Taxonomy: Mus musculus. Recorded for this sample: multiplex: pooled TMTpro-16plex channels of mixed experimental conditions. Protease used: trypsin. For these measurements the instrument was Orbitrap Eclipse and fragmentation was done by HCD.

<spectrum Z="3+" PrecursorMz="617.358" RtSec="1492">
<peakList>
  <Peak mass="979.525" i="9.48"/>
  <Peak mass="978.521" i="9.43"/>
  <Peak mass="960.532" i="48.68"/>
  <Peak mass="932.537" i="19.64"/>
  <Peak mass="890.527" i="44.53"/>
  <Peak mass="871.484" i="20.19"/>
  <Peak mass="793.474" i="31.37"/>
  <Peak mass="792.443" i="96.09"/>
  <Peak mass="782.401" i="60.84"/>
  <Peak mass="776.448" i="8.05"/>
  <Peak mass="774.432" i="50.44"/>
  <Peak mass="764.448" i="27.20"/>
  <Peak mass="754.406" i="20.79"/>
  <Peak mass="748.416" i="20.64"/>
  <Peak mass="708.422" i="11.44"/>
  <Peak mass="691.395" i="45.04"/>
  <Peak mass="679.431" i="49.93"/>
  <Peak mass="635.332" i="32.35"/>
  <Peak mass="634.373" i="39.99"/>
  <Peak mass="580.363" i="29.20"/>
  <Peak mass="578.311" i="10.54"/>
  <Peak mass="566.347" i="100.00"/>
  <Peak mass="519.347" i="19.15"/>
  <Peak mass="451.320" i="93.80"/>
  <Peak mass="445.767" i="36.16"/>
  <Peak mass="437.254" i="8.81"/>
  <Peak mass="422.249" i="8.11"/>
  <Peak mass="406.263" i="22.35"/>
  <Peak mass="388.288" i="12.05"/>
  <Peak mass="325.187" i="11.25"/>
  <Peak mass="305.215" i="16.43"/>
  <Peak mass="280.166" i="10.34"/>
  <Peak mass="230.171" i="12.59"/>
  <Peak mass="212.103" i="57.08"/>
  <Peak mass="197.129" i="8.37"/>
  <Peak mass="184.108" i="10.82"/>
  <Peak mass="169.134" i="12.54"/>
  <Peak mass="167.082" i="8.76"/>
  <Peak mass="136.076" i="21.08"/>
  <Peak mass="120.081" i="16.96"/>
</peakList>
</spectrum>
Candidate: [+304.2071]-TLDGTPAPNIDK[+304.2071], 0.99
Modifications: a TMTpro tag on the N-terminus and a TMTpro tag on K12
Formula: C69[13C]14H138N16[15N]4O26
Calculated monoisotopic mass: 1849.0442 Da
Intensity explained: 73%
Bond coverage: 10 of 11
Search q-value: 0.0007
From protein: Aminopeptidase N (Anpep, P97449)
Observed mass: 1849.052 Da
Annotated peaks: 451.320: y1, 566.347: y2, 679.431: y3, 793.474: y4, 890.527: y5, 445.767: y5++, 406.263: b1, 519.347: b2, 634.373: b3, 691.395: b4, 792.443: b5, 960.532: b7, 776.448: y4-NH3, 437.254: y5-NH3++, 774.432: b5-H2O, 871.484: b6-H2O, 764.448: a5, 932.537: a7, 184.108: int PN-CO, 212.103: int PN, 325.187: int PNI, 305.215: cleaved tag